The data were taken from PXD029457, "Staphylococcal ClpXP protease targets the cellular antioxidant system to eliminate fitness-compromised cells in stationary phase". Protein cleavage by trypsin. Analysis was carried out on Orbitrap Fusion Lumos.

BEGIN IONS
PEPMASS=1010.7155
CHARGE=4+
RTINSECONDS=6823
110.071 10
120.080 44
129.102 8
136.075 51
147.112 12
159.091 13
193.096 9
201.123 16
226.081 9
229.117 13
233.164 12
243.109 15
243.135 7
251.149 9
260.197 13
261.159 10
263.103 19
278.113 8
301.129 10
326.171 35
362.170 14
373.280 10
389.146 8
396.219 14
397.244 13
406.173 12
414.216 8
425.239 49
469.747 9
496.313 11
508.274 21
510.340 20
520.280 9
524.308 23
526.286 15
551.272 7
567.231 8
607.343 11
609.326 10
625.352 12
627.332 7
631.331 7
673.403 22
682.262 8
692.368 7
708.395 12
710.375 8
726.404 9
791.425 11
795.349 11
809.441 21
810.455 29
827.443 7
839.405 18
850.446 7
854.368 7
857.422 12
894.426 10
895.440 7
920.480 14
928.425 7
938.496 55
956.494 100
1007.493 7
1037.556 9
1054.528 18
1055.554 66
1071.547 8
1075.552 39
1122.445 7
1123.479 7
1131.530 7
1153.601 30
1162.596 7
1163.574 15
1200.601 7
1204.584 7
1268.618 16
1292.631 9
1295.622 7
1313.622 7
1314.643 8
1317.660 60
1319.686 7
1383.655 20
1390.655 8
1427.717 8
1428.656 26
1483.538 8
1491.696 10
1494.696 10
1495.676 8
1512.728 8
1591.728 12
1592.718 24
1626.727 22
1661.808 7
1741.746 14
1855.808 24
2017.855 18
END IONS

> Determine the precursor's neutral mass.
M = (m/z − 1.00728) × 4 = 4038.833 Da.

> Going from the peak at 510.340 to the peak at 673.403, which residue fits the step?
With a residue mass of 163.063, tyrosine (Y) matches the gap of 163.063.

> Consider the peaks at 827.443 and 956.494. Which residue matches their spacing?
The spacing comes out at 129.051. That corresponds to glutamate (E), residue mass 129.043.

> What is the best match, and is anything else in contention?
VPLDVTTTEVFDLEGYNQYNDDQDDVDEHYHIIK
Estimated probability: 95%

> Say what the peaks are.
imm. H at 110.071 | imm. F at 120.080 | y1-H2O at 129.102 | imm. Y at 136.075 | y1 at 147.112 | int. VT at 201.123 | int. LD at 229.117 | int. NQ at 243.109 | int. LE at 243.135 | int. HI at 251.149 | y2 at 260.197 | int. FD at 263.103 | int. YN at 278.113 | int. HY at 301.129 | int. PLD at 326.171 | int. VFD at 362.170 | y3 at 373.280 | a4 at 397.244 | int. YNQ at 406.173 | int. YHI at 414.216 | b4 at 425.239 | a5 at 496.313 | y4 at 510.340 | b5 at 524.308 | int. PLDVT at 526.286 | int. HYHI at 551.272 | int. EHYH at 567.231 | b6-H2O at 607.343 | b6 at 625.352 | int. PLDVTT at 627.332 | y5 at 673.403 | b7-H2O at 708.395 | b7 at 726.404 | b8-H2O at 809.441 | y6 at 810.455 | b8 at 827.443 | b9-H2O at 938.496 | b9 at 956.494 | b10-H2O at 1037.556 | y8 at 1054.528 | b10 at 1055.554 | y9 at 1153.601 | y10 at 1268.618 | b12 at 1317.660 | y11 at 1383.655 | y12-NH3 at 1494.696 | y13 at 1626.727 | y14 at 1741.746 | y15 at 1855.808

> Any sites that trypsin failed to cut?
No site was missed.

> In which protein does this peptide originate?
DUF177 domain-containing protein (GAY51_10840, A0A6A9H183), residues 75 to 108 (other genes whose proteins hold it: 1).

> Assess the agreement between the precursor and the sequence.
Calculated m/z: 1010.7144; error: +1.1 ppm.

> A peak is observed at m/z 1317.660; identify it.
m/z 1317.660 represents b12, namely the first 12 residues (VPLDVTTTEVFD), charge 1+.